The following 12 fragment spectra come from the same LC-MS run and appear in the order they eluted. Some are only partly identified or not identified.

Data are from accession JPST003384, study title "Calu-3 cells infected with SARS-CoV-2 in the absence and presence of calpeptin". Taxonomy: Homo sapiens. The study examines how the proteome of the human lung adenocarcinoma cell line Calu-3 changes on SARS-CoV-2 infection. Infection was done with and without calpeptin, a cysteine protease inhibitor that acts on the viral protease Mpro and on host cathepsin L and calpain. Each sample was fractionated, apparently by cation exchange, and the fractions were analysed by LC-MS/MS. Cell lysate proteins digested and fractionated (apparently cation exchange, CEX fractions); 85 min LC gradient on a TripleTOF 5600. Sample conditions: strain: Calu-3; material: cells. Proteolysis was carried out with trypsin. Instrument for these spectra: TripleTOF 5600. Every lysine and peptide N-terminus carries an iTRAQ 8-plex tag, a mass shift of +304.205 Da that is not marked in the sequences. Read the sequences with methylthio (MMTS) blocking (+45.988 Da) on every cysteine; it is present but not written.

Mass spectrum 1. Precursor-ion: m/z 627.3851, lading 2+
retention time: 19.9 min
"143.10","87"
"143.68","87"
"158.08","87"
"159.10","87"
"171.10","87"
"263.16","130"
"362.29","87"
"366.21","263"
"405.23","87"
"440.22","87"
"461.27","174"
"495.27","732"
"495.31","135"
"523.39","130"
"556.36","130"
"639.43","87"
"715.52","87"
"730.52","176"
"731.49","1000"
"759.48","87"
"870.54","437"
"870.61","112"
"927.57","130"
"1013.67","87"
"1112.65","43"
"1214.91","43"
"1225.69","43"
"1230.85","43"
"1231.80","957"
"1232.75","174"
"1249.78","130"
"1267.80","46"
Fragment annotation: no assignments
Peptide candidates: no confident match

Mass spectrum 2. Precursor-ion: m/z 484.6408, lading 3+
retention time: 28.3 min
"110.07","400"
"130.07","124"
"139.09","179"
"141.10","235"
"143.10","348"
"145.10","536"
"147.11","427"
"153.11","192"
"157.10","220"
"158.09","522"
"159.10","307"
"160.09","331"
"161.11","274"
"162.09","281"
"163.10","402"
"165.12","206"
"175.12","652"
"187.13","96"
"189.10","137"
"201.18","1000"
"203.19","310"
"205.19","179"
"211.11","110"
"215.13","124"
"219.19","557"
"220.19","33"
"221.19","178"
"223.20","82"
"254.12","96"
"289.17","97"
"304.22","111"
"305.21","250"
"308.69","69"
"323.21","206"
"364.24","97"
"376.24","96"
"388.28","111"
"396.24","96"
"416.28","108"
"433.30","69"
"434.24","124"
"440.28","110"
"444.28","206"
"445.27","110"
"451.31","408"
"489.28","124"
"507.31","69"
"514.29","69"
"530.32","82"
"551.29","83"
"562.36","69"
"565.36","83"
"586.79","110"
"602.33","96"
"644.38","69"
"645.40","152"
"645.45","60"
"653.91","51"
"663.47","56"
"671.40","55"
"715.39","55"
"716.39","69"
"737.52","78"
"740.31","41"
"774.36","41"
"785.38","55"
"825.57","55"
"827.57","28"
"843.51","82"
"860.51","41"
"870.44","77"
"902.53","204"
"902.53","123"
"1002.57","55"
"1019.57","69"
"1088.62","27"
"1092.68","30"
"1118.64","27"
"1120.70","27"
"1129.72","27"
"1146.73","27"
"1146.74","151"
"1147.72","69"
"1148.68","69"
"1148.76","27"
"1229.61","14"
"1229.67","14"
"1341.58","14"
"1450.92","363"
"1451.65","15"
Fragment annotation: no assignments
Peptide candidates: no confident match

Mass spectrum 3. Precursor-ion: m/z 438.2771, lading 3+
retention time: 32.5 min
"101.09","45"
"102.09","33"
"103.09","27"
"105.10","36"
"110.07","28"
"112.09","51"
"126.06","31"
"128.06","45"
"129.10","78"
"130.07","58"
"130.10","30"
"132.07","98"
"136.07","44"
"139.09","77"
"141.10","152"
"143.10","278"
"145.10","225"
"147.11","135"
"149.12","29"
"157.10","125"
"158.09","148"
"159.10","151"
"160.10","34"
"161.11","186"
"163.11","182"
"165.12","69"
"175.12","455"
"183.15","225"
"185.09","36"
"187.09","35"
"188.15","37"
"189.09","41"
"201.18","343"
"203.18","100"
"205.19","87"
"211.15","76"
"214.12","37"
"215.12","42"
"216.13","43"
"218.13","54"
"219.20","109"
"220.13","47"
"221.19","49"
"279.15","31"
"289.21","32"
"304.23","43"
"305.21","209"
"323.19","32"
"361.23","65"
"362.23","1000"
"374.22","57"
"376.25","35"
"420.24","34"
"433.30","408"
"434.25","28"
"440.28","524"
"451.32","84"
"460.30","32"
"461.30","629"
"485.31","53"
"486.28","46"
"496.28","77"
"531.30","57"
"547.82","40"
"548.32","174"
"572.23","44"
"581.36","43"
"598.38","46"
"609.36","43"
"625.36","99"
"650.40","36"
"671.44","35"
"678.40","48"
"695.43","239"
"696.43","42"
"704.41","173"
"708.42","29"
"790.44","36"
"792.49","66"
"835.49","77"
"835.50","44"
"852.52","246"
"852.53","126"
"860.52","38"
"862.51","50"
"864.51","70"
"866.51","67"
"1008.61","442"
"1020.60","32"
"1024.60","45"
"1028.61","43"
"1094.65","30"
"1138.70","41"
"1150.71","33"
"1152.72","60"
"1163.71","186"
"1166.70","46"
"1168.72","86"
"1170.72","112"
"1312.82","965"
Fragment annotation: [(451.32, "y1 +K"), (696.43, "y4 +STG"), (852.52, "y5 +R"), (362.23, "b1 +G"), (461.30, "b2 +V"), (862.51, "b6"), (678.40, "y4-H2O"), (835.49, "y5-NH3"), (433.30, "a2"), (1312.82, "p"), (112.09, "imm R-NH3"), (305.21, "whole tag")]
Peptide candidates:
1. GVRSTGK, 0.30
2. anything else, 0.70

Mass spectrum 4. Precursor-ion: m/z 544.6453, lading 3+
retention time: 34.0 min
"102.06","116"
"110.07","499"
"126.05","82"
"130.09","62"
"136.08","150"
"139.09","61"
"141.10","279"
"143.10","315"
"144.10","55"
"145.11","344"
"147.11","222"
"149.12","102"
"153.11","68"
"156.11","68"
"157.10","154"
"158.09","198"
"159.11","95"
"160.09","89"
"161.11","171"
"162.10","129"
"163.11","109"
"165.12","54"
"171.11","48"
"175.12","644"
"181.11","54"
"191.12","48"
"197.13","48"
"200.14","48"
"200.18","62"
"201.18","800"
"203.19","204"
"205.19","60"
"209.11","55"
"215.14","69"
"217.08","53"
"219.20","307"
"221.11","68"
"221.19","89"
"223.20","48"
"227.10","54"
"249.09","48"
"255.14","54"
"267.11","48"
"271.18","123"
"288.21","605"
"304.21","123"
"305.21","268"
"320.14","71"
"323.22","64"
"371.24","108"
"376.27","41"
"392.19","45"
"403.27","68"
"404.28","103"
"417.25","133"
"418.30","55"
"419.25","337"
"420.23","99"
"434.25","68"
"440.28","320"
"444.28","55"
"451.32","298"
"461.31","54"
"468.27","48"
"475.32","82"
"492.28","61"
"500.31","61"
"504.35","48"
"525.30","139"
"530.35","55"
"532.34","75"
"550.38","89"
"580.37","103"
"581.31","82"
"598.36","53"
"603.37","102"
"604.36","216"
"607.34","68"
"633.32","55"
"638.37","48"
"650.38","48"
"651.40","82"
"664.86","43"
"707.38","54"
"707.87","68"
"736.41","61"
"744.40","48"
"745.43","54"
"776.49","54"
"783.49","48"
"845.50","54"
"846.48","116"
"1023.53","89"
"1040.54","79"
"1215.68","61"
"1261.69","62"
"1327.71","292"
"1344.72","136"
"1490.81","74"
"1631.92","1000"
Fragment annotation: no assignments
Peptide candidates: none found

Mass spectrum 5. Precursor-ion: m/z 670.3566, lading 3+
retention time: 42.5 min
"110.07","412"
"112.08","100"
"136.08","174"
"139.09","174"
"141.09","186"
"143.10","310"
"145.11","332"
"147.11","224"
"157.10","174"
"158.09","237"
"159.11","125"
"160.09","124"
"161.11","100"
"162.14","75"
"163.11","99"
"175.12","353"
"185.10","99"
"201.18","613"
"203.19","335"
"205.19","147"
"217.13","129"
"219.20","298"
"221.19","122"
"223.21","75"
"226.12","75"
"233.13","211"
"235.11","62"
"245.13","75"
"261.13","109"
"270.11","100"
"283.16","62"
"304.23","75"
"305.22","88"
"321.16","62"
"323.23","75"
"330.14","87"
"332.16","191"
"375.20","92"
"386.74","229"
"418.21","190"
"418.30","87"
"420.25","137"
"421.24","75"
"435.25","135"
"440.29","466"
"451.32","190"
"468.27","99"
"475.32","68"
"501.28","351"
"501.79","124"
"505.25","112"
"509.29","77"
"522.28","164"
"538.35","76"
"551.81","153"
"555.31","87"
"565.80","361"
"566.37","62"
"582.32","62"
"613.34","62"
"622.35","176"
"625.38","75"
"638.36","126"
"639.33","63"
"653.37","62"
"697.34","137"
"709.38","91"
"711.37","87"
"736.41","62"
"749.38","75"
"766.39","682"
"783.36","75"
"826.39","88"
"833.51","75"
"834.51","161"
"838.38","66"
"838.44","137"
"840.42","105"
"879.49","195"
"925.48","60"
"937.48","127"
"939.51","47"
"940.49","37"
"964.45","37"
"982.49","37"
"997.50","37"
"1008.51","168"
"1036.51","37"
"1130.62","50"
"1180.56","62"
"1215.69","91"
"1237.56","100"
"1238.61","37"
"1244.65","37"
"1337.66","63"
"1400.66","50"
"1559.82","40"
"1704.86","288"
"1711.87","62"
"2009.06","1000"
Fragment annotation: no assignments
Peptide candidates: no confident match

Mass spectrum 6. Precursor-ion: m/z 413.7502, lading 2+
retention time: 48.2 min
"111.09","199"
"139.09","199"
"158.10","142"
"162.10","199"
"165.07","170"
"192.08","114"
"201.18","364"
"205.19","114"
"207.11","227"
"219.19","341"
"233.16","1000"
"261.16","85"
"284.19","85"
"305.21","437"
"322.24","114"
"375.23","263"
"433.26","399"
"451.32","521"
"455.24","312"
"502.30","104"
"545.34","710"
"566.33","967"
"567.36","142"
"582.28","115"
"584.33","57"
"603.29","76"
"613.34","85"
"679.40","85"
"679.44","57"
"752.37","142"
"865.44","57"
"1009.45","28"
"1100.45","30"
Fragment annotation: no assignments
Peptide candidates: no reliable match

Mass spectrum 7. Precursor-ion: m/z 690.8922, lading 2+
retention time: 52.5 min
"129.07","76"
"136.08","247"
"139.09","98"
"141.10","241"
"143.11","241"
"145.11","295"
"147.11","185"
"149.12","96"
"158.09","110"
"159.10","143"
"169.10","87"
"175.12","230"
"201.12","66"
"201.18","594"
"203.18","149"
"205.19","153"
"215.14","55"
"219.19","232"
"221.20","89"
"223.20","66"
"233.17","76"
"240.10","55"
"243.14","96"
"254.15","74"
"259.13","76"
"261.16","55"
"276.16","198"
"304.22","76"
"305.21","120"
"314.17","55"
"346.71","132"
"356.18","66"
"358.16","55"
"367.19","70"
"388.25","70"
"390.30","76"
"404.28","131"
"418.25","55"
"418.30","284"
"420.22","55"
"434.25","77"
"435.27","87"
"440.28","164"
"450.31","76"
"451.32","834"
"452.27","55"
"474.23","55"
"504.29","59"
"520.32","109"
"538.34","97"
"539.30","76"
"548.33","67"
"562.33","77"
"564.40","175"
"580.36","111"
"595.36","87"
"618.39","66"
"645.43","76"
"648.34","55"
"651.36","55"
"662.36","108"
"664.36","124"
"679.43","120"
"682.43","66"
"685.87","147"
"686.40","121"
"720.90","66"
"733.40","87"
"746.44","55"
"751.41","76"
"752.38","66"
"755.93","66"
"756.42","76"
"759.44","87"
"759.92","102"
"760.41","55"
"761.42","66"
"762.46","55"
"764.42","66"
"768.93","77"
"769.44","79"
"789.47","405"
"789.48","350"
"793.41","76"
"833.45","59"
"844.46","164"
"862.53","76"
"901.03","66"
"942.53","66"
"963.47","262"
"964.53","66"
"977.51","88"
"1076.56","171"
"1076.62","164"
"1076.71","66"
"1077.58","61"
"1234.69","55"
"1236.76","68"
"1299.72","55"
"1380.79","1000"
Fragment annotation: no assignments
Peptide candidates: no reliable match

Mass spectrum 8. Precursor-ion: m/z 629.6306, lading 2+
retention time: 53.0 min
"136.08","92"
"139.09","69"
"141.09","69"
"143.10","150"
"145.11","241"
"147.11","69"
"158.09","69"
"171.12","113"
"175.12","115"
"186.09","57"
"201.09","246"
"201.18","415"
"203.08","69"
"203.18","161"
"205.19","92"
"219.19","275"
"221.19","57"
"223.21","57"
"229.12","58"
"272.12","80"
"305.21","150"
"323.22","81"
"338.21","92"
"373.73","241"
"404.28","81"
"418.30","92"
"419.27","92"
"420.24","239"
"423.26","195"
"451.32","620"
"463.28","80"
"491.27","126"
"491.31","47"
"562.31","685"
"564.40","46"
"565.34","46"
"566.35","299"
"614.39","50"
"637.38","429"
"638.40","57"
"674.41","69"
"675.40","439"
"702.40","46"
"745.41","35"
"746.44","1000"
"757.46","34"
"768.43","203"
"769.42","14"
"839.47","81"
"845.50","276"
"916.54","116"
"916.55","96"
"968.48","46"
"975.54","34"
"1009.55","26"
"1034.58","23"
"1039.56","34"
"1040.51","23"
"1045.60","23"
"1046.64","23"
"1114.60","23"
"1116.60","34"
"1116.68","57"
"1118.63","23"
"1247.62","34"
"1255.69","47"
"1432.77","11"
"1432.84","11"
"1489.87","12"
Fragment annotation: no assignments
Peptide candidates: unidentified

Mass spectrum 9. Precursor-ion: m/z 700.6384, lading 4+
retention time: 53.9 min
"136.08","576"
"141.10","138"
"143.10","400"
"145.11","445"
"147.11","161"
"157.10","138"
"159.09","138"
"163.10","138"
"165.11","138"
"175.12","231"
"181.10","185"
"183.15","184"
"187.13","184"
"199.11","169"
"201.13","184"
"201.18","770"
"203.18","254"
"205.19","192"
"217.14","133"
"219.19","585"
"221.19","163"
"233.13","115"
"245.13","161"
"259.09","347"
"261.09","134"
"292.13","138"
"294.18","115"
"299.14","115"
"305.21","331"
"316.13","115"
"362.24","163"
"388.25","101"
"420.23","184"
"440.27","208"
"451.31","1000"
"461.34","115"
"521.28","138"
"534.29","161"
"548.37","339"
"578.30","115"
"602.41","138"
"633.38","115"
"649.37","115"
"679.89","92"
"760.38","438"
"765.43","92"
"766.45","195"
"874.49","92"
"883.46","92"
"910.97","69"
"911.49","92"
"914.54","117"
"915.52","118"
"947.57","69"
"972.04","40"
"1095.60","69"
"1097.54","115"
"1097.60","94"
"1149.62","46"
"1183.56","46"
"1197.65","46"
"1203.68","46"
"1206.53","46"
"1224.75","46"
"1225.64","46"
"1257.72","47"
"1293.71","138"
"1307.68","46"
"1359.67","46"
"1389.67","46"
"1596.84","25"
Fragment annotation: no assignments
Peptide candidates: no reliable match

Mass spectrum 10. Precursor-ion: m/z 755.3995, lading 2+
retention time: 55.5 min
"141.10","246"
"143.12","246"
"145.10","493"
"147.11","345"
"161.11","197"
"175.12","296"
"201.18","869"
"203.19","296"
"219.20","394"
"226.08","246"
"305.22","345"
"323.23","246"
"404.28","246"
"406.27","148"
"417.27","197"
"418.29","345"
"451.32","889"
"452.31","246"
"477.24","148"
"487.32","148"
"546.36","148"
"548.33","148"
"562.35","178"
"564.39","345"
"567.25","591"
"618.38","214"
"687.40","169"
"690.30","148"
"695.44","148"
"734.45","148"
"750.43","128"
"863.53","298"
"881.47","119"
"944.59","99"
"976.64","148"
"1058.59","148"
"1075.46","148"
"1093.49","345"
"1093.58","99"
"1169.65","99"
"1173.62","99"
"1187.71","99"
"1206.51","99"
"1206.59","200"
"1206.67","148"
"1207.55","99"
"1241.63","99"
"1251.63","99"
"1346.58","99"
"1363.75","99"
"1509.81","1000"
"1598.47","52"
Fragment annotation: no assignments
Peptide candidates: unassigned

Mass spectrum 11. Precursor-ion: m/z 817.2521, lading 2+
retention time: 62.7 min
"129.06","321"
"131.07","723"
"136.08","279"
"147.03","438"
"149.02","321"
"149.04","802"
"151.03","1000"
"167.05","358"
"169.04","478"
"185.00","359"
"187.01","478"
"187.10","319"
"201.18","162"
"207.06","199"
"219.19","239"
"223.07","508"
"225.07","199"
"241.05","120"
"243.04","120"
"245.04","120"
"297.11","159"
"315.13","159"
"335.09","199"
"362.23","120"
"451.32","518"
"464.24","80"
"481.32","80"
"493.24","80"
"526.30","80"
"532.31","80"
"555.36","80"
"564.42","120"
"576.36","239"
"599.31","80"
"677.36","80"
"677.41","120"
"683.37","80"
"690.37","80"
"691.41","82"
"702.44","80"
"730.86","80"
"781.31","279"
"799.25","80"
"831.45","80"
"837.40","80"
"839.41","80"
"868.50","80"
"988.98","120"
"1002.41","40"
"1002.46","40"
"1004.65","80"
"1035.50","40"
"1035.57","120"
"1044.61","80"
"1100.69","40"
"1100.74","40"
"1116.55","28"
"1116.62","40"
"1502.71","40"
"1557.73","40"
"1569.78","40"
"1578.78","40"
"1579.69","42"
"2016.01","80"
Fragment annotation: no assignments
Peptide candidates: no reliable match

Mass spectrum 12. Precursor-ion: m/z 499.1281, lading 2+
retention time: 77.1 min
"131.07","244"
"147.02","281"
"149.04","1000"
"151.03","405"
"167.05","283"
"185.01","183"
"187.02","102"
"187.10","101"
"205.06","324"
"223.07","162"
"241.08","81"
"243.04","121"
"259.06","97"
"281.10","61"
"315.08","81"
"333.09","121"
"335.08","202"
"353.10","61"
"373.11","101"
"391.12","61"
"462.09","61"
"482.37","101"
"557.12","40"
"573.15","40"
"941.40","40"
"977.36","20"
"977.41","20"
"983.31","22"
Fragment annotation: no assignments
Peptide candidates: no reliable match